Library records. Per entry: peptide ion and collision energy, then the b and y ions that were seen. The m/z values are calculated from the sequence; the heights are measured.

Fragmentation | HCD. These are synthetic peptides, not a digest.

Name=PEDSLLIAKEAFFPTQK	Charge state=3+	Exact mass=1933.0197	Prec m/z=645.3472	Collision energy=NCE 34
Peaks
* 147.1128=16.00 (y_1)
* 227.1026=34.01 (b_2)
* 275.1714=15.00 (y_2)
* 342.1296=54.00 (b_3)
* 376.2191=13.00 (y_3)
* 429.1616=20.00 (b_4)
* 473.2718=100.00 (y_4)
* 542.2457=31.01 (b_5)
* 548.2953=10.00 (y_9++)
* 548.7979=12.00 (b_10++)
* 583.8138=6.00 (y_10++)
* 584.3164=9.00 (b_11++)
* 620.3402=33.01 (y_5)
* 640.3559=5.00 (y_11++)
* 655.3297=52.00 (b_6)
* 657.8506=1.00 (b_12++)
* 696.8979=5.00 (y_12++)
* 753.4399=2.00 (y_13++)
* 767.4086=18.01 (y_6)
* 768.4138=21.00 (b_7)
* 796.9560=3.00 (y_14++)
* 838.4457=27.00 (y_7)
* 839.4509=18.99 (b_8)
* 854.4694=8.00 (y_15++)
* 918.9907=9.00 (y_16++)
* 967.4883=32.01 (y_8)
* 1095.5834=12.00 (y_9)
* 1096.5885=10.00 (b_10)
* 1166.6205=20.00 (y_10)
* 1167.6256=15.00 (b_11)
* 1279.7045=8.00 (y_11)
* 1314.6940=2.00 (b_12)
* 1392.7886=2.00 (y_12)
* 1461.7625=2.00 (b_13)
//

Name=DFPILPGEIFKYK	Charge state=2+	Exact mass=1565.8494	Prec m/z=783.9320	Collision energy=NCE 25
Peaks
* 263.1026=4.00 (b_2)
* 310.1761=2.00 (y_2)
* 360.1554=12.00 (b_3)
* 438.2711=1.00 (y_3)
* 473.2395=18.99 (b_4)
* 491.2738=1.00 (y_8++)
* 547.8159=5.00 (y_9++)
* 585.3395=1.00 (y_4)
* 586.3235=20.00 (b_5)
* 652.8843=100.00 (y_11++)
* 726.4185=11.00 (y_12++)
* 884.4876=2.00 (y_7)
* 981.5404=70.02 (y_8)
* 982.5244=25.00 (b_9)
* 1094.6245=14.00 (y_9)
* 1207.7085=4.00 (y_10)
* 1304.7612=5.00 (y_11)
//

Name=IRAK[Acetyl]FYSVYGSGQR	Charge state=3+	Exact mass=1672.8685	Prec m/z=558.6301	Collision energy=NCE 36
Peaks
* 175.1190=18.99 (y_1)
* 256.1712=6.00 (b_4++)
* 270.1924=3.00 (b_2)
* 303.1775=1.00 (y_2)
* 329.7054=3.00 (b_5++)
* 334.1616=3.00 (y_6++)
* 341.2296=4.00 (b_3)
* 360.1990=10.00 (y_3)
* 447.2310=21.00 (y_4)
* 454.7531=6.00 (b_7++)
* 504.2525=97.02 (y_5)
* 511.3351=30.00 (b_4)
* 658.4035=49.00 (b_5)
* 667.3158=100.00 (y_6)
* 766.3842=17.00 (y_7)
* 821.4669=15.00 (b_6)
* 853.4163=18.99 (y_8)
* 908.4988=27.00 (b_7)
* 1007.5673=18.01 (b_8)
//

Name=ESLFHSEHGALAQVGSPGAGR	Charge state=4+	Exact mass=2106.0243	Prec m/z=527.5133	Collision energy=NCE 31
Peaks
* 175.1190=9.00 (y_1)
* 217.0819=3.00 (b_2)
* 229.1295=64.99 (y_5++)
* 232.1404=2.00 (y_2)
* 272.6455=7.00 (y_6++)
* 301.1562=3.00 (y_7++)
* 303.1775=5.00 (y_3)
* 330.1660=3.00 (b_3)
* 360.1990=41.99 (y_4)
* 457.2518=100.00 (y_5)
* 512.7278=7.00 (b_9++)
* 544.2838=21.00 (y_6)
* 548.2463=31.01 (b_10++)
* 601.3052=47.00 (y_7)
* 604.7884=42.99 (b_11++)
* 614.2933=3.00 (b_5)
* 640.3069=56.98 (b_12++)
* 700.3737=11.00 (y_8)
* 704.3362=68.02 (b_13++)
* 747.3764=2.00 (y_16++)
* 753.8704=4.00 (b_14++)
* 782.3812=9.00 (b_15++)
* 830.3679=3.00 (b_7)
* 889.4401=2.00 (y_18++)
* 1095.4854=5.00 (b_10)
* 1208.5695=3.00 (b_11)
* 1279.6066=7.00 (b_12)
//

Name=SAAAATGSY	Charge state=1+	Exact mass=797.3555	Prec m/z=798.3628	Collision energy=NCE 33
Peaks
* 159.0764=26.00 (b_2)
* 182.0812=21.00 (y_1)
* 230.1135=87.99 (b_3)
* 269.1132=38.99 (y_2)
* 301.1506=100.00 (b_4)
* 326.1347=9.00 (y_3)
* 372.1878=48.00 (b_5)
* 427.1823=22.00 (y_4)
* 473.2354=13.00 (b_6)
* 498.2195=13.00 (y_5)
* 530.2569=7.00 (b_7)
* 617.2889=13.00 (b_8)
//

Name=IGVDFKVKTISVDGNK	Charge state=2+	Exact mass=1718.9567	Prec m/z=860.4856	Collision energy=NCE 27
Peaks
* 147.1128=17.00 (y_1)
* 171.1128=15.00 (b_2)
* 261.1557=13.00 (y_2)
* 318.1772=100.00 (y_3)
* 385.2082=29.00 (b_4)
* 433.2041=49.00 (y_4)
* 532.2766=39.99 (b_5)
* 619.3046=56.98 (y_6)
* 660.3715=30.00 (b_6)
* 668.3852=75.00 (y_12++)
* 701.9006=16.00 (b_13++)
* 725.8986=46.00 (y_13++)
* 732.3887=21.00 (y_7)
* 759.4399=81.01 (b_7)
* 775.4329=24.00 (y_14++)
* 787.4329=37.01 (b_15++)
* 803.9436=60.01 (y_15++)
* 833.4363=71.00 (y_8)
* 887.5349=21.00 (b_8)
* 961.5313=70.02 (y_9)
* 988.5826=14.00 (b_9)
* 1060.5997=73.00 (y_10)
* 1101.6666=28.00 (b_10)
* 1188.6987=48.00 (b_11)
* 1287.7671=10.00 (b_12)
* 1402.7941=49.00 (b_13)
//

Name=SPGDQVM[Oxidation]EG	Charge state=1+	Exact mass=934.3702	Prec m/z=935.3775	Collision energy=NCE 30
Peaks
* 185.0921=11.00 (b_2)
* 242.1135=9.00 (b_3)
* 352.1173=46.00 (y_3)
* 357.1405=43.99 (b_4)
* 451.1857=17.00 (y_4)
* 485.1991=91.02 (b_5)
* 584.2675=100.00 (b_6)
* 731.3029=21.00 (b_7)
* 848.3455=25.00 (y_8)
* 860.3455=20.00 (b_8)
//

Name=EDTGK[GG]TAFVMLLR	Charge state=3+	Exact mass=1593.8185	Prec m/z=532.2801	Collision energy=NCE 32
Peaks
* 175.1190=11.00 (y_1)
* 245.0768=4.00 (b_2)
* 266.6674=3.00 (y_4++)
* 288.2030=9.00 (y_2)
* 316.2016=1.00 (y_5++)
* 401.2871=27.00 (y_3)
* 532.3276=100.00 (y_4)
* 596.8472=1.00 (y_9++)
* 631.3960=48.00 (y_5)
* 645.2839=1.00 (b_5)
* 675.8818=1.00 (y_11++)
* 746.3315=1.00 (b_6)
* 778.4644=36.01 (y_6)
* 817.3687=3.00 (b_7)
* 849.5015=9.00 (y_7)
* 950.5492=8.00 (y_8)
* 964.4371=4.00 (b_8)
* 1063.5055=1.00 (b_9)
//

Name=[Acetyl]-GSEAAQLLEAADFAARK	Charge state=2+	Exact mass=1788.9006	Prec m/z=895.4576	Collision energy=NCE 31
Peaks
* 147.1128=3.00 (y_1)
* 187.0713=3.00 (b_2)
* 303.2139=4.00 (y_2)
* 316.1139=42.99 (b_3)
* 374.2510=5.00 (y_3)
* 387.1510=100.00 (b_4)
* 445.2881=7.00 (y_4)
* 458.1881=74.02 (b_5)
* 546.2958=2.00 (y_10++)
* 586.2467=21.00 (b_6)
* 592.3566=25.00 (y_5)
* 602.8379=3.00 (y_11++)
* 666.8671=7.00 (y_12++)
* 699.3308=41.99 (b_7)
* 702.3857=8.00 (y_13++)
* 707.3835=13.00 (y_6)
* 737.9042=7.00 (y_14++)
* 778.4206=21.00 (y_7)
* 802.4255=2.00 (y_15++)
* 812.4149=8.00 (b_8)
* 845.9416=2.00 (y_16++)
* 849.4577=36.01 (y_8)
* 941.4575=2.00 (b_9)
* 978.5003=46.00 (y_9)
* 1012.4946=2.00 (b_10)
* 1091.5844=56.01 (y_10)
* 1204.6685=35.01 (y_11)
* 1332.7271=16.00 (y_12)
* 1403.7642=10.00 (y_13)
* 1474.8013=3.00 (y_14)
//

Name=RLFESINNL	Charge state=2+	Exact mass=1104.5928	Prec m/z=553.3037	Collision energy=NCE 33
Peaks
* 132.1019=11.00 (y_1)
* 246.1448=15.00 (y_2)
* 270.1924=7.00 (b_2)
* 317.1714=3.00 (b_5++)
* 360.1878=4.00 (y_3)
* 417.2609=18.01 (b_3)
* 430.7349=3.00 (b_7++)
* 487.7563=3.00 (b_8++)
* 546.3035=43.99 (b_4)
* 633.3355=100.00 (b_5)
* 746.4196=64.01 (b_6)
* 860.4625=75.98 (b_7)
* 974.5054=26.00 (b_8)
//

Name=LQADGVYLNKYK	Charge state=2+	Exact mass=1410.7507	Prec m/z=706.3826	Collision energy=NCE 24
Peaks
* 147.1128=8.00 (y_1)
* 242.1499=72.02 (b_2)
* 310.1761=10.00 (y_2)
* 313.1870=17.00 (b_3)
* 428.2140=18.01 (b_4)
* 438.2711=4.00 (y_3)
* 485.2354=3.00 (b_5)
* 492.7793=2.00 (y_8++)
* 552.3140=9.00 (y_4)
* 584.3038=9.00 (b_6)
* 585.8113=25.00 (y_10++)
* 649.8406=33.01 (y_11++)
* 665.3981=11.00 (y_5)
* 747.3672=4.00 (b_7)
* 828.4614=35.01 (y_6)
* 860.4512=4.00 (b_8)
* 927.5298=5.00 (y_7)
* 984.5513=37.01 (y_8)
* 1099.5782=30.00 (y_9)
* 1102.5891=5.00 (b_10)
* 1170.6154=100.00 (y_10)
* 1265.6525=5.00 (b_11)
//

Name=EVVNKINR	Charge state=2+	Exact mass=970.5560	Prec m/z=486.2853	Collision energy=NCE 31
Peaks
* 175.1190=12.00 (y_1)
* 229.1183=41.99 (b_2)
* 289.1619=20.00 (y_2)
* 322.6956=23.00 (y_5++)
* 328.1867=4.00 (b_3)
* 372.2298=39.99 (y_6++)
* 402.2459=50.00 (y_3)
* 421.7640=15.00 (y_7++)
* 530.3409=45.00 (y_4)
* 644.3839=100.00 (y_5)
* 743.4523=91.99 (y_6)
//

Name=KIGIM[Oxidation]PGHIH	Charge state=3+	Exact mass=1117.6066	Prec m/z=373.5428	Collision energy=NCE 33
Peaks
* 156.0768=100.00 (y_1)
* 203.6135=4.00 (y_3++)
* 242.1863=4.00 (b_2)
* 269.1608=32.01 (y_2)
* 280.1673=4.00 (b_5++)
* 280.6506=23.00 (y_5++)
* 299.2078=7.00 (b_3)
* 354.1683=12.00 (y_6++)
* 406.2197=26.00 (y_3)
* 412.2918=81.98 (b_4)
* 463.2412=20.00 (y_4)
* 559.3272=3.00 (b_5)
* 560.2939=70.02 (y_5)
* 707.3293=6.00 (y_6)
* 877.4349=2.00 (y_8)
//

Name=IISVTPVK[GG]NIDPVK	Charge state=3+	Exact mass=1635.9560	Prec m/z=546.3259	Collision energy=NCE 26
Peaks
* 147.1128=6.00 (y_1)
* 227.1754=37.99 (b_2)
* 314.2074=4.00 (b_3)
* 343.2340=29.00 (y_3)
* 458.2609=8.00 (y_4)
* 464.2665=5.00 (y_7++)
* 513.8007=2.00 (y_8++)
* 514.3235=4.00 (b_5)
* 562.3271=100.00 (y_9++)
* 571.3450=4.00 (y_5)
* 612.8510=68.99 (y_10++)
* 662.3852=5.00 (y_11++)
* 685.3879=13.00 (y_6)
* 705.9012=91.02 (y_12++)
* 762.4432=18.99 (y_13++)
* 927.5258=7.00 (y_7)
* 1026.5942=2.00 (y_8)
* 1123.6470=24.00 (y_9)
* 1224.6947=5.00 (y_10)
//